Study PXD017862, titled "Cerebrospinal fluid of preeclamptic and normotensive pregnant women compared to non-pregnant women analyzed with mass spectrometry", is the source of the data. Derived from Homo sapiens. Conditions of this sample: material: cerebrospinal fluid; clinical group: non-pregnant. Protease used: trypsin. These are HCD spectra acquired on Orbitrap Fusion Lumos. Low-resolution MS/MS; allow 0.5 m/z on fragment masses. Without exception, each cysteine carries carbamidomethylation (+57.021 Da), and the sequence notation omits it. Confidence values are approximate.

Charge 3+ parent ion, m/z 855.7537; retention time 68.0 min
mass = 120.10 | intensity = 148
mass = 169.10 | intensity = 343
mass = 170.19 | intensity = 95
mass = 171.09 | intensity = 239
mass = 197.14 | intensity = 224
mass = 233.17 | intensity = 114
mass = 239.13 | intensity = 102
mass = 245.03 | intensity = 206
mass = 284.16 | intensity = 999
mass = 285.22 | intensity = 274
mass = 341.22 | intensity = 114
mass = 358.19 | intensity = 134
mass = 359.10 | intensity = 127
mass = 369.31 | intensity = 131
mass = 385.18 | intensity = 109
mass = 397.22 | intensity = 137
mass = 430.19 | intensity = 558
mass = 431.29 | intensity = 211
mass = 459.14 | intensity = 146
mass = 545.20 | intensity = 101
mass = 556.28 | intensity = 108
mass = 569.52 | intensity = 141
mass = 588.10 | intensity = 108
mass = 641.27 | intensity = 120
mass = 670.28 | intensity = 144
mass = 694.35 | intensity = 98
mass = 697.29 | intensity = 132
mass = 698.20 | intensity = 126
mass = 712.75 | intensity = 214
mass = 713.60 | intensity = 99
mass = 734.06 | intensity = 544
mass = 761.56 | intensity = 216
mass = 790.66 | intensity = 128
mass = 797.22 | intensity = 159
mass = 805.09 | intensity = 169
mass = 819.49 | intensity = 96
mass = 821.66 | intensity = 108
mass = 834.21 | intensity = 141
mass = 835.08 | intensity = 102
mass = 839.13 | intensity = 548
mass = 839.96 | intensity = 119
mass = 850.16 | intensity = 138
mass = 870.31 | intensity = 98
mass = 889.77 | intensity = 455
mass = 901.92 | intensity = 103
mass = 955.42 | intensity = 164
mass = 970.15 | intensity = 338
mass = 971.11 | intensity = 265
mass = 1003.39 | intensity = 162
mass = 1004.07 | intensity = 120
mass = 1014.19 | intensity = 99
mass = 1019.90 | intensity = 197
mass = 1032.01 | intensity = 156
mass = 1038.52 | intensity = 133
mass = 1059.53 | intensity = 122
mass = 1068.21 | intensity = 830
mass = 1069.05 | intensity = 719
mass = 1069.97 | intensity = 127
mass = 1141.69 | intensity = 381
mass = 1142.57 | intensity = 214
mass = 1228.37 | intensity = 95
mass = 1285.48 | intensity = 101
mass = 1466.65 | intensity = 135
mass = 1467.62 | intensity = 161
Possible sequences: no peptide assigned
Precursor neutral mass: 2564.239 Da